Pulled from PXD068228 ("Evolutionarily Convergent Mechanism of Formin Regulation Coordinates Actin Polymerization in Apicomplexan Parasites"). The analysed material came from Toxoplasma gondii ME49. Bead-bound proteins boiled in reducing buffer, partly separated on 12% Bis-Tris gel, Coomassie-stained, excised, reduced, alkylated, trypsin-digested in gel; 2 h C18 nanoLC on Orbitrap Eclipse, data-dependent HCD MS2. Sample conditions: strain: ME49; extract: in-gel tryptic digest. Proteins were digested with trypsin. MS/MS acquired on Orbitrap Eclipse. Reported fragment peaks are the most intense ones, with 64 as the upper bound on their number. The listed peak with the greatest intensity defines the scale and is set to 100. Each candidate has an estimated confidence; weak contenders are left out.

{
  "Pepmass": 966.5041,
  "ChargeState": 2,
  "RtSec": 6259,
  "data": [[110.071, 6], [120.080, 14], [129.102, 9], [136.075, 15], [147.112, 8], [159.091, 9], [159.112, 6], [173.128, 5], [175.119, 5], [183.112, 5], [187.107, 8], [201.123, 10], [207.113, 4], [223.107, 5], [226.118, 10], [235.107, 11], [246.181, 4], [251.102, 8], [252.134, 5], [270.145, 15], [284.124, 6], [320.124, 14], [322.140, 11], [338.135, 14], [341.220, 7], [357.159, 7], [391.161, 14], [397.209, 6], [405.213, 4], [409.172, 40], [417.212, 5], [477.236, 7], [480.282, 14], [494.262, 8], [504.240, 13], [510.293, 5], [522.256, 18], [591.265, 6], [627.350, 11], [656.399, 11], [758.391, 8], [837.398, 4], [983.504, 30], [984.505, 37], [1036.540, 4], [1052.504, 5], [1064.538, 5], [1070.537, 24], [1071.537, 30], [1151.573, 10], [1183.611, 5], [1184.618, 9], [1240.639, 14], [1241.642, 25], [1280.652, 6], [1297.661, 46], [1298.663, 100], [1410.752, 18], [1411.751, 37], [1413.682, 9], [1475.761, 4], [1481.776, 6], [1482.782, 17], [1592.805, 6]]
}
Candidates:
* ISSYAIGGLSPQMFSFVK - 0.99
Mods: none; Calculated monoisotopic mass: 1930.9863 Da; Precursor mass error: +3.8 ppm; Matched intensity: 56%; Cleavages seen: 13 of 17; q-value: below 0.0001; From protein: Ppg3 (TGME49_221630, S8FE23); Protein positions: 866-883; Neutral mass: 1930.994 Da
Peak identities:
1297.661  y12
409.172  int(SSYA)
984.505  y8 iso1
983.504  y8
1071.537  y9 iso1
1070.537  y9
522.256  b5
1410.752  y13
136.075  imm. Y
270.145  b3-H2O
338.135  int(SSY)
120.080  imm. F
480.282  y4
320.124  int(SSY-H2O)
1240.639  y11
504.240  b5-H2O
627.350  y5
322.140  int(SYA)
201.123  b2
129.102  y1-H2O
758.391  y6
494.262  a5
147.112  y1
357.159  int(PQM)
341.220  int(IGGL)
1481.776  y14
1280.652  y12-NH3
1183.611  y10
173.128  a2
183.112  b2-H2O
405.213  int(YAIG)
246.181  y2